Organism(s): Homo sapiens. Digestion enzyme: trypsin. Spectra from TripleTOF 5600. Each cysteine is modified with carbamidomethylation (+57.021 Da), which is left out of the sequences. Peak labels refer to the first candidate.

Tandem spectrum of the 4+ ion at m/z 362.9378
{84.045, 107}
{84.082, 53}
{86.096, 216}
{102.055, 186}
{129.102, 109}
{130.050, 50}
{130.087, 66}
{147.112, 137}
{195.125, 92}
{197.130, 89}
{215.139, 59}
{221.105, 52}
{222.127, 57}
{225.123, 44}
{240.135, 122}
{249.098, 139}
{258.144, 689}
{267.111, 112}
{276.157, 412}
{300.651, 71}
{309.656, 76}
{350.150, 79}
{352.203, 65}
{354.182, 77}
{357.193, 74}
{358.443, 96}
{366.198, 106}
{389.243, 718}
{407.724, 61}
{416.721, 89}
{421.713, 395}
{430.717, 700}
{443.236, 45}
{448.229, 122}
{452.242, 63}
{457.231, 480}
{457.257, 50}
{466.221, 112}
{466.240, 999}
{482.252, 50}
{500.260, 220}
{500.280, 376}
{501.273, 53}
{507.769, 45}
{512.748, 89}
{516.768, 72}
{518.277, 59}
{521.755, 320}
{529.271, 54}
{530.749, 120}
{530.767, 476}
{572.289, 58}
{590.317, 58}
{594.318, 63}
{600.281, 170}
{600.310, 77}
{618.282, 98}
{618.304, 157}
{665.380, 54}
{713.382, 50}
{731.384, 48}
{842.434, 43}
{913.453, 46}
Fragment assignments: 147.112 -> y1 +K, 258.144 -> b2 +EK, 500.280 -> b4 +LE, 842.434 -> b7 +NDI, 421.713 -> b7^2, 913.453 -> b8 +A, 457.231 -> b8^2, 521.755 -> b9^2 +E, 129.102 -> y1-H2O, 130.087 -> y1-NH3, 466.240 -> y8-H2O^2, 530.749 -> y9-H2O^2, 240.135 -> b2-H2O, 482.252 -> b4-H2O, 448.229 -> b8-H2O^2, 512.748 -> b9-H2O^2, 102.055 -> a1, 84.045 -> immonium E-H2O, 84.082 -> immonium K-NH3, 86.096 -> immonium L/I
Rank 1: EKLENDIAEIM(ox)K (0.85)
Molecular formula: C61H105N15O23S; Calculated mass: 1447.7228 Da; Cleavages seen: 6 of 11; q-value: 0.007; Protein: CAP-Gly domain-containing linker protein 1 (CLIP1, P30622); Taxon: Homo sapiens; Measured neutral mass: 1447.722 Da